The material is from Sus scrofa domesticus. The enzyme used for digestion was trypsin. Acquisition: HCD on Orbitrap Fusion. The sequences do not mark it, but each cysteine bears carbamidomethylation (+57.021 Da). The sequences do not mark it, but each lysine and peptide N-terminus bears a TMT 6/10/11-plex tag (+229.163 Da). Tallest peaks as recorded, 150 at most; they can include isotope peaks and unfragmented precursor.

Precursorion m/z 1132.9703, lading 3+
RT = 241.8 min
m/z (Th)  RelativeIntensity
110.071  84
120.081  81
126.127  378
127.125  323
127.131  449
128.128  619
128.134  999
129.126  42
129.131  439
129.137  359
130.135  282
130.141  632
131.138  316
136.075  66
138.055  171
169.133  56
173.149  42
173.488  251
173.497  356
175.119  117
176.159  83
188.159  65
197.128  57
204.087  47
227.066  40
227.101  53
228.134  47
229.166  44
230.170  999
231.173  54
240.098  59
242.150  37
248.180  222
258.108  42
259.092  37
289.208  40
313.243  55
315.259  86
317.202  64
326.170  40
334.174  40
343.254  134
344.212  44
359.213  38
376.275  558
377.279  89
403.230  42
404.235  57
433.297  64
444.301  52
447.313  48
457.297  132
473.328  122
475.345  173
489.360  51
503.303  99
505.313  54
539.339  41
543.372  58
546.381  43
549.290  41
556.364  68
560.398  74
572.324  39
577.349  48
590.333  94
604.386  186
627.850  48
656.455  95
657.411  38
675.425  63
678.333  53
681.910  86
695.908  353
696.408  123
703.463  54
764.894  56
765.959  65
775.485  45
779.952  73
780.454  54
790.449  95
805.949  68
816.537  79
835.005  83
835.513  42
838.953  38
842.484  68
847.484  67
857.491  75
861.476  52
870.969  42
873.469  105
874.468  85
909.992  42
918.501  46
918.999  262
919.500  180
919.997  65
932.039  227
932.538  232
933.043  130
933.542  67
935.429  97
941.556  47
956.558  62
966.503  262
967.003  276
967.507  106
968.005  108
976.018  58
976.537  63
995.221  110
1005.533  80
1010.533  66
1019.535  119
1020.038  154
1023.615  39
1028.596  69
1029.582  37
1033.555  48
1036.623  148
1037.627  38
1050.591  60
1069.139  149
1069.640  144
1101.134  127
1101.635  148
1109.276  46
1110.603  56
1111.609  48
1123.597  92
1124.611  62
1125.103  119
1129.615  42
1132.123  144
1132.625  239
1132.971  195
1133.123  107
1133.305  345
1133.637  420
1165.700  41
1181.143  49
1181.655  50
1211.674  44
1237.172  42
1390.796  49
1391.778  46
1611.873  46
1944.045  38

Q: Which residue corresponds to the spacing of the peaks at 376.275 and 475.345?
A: The residue mass of valine (V) is 99.068, which matches the gap of 99.070.

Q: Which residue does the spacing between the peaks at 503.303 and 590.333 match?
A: Between the peaks lies a gap of 87.030, matching serine (S), for which the residue mass is 87.032.

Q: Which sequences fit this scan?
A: {"SSVSLSWGKPAYDGGSPIIGYLVEVK": "confident"}

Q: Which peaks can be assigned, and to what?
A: cleaved tag 230.170, tag reporter 128.134, tag reporter 130.141, tag reporter 128.128, y1 376.275, tag reporter 127.131, tag reporter 129.131, p 3+ M+2 1133.637, tag reporter 126.127, tag reporter 129.137, b9 2+ 695.908, p 3+ M+1 1133.305, tag reporter 127.125, tag reporter 131.138, tag reporter 130.135, b13 2+ 918.999, p 3+ 1132.971, y3 604.386, b13 2+ M+1 919.500, y2 475.345, b16 2+ M+1 1020.038, y7 1036.623, b9 2+ M+1 696.408, b16 2+ 1019.535, b3 503.303, b6 790.449, b4 590.333, y1 M+1 377.279, y5 816.537, b11 2+ 779.952, Y immonium 136.075, b16-H2O 2+ 1010.533, b13 2+ M+2 919.997, b1 317.202, b7 976.537, b15 2+ 976.018, b2 404.235, cleaved tag M+1 231.173, b11 2+ M+1 780.454, b12 2+ 861.476, b19 2+ M+1 1181.655, b19 2+ 1181.143, b9 1390.796, b8 1033.555, b13-H2O 2+ 909.992, tag reporter 129.126, internal-IGY 334.174, a1 289.208, b4-H2O 572.324, y7 M+1 1037.627

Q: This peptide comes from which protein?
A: Titin (A0A480SN35), residues 14378 to 14403; it is shared, with other genes numbering 19.

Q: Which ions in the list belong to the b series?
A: b1, b2, b3, b4, b6, b7, b8, b9, b11, b12, b13, b15, b16 and b19.

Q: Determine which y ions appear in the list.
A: y1, y2, y3, y5 and y7.